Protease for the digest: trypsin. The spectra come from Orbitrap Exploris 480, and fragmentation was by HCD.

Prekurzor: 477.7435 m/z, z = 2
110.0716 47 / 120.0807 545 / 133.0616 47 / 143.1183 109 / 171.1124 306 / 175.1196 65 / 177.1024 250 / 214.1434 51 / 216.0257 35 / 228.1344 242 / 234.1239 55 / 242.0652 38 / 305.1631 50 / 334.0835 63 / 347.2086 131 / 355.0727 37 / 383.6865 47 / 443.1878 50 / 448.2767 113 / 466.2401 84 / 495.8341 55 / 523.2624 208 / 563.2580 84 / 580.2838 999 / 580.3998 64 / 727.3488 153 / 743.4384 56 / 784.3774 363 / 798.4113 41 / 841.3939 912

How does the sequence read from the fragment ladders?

In neutral form, the 2+ precursor at m/z 477.7435 has a mass of 953.472 Da.

y ladder from the C-terminus, baseline water + proton = 19.018:
y1 175.1196: +156.1018 = R
y? 466.2401: +291.1205 = tentatively Q + Y, order unknown
y? 523.2624: +57.0223 = G
y? 580.2838: +57.0214 = G
y? 727.3488: +147.0650 = F
y? 784.3774: +57.0286 = G
y? 841.3939: +57.0165 = G
Step from the final y ion to the whole peptide (MH+): 113.09 = L/I

Series: b; read from: N-terminus; start: a proton (1.007):
b2 171.1124: +170.1051 = tentatively A + V, or G + L/I, order unknown
b3 228.1344: +57.0220 = G

That gives LGGFGG<291.1205>R; these steps do not settle the rest. Any L could be I.

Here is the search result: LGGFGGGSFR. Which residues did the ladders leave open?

GSF accounts for the 291.1205 gap (calc. 291.122).
Peptide mass: 953.472 Da (calculated).

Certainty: 0.99
Marked peaks: 580.2838: y6; 841.3939: y9; 120.0807: immonium F; 784.3774: y8; 171.1124: b2; 228.1344: b3; 523.2624: y5; 727.3488: y7; 143.1183: a2; 466.2401: y4; 563.2580: y6-NH3; 175.1196: y1; 305.1631: y2-NH3; 383.6865: y8-H2O++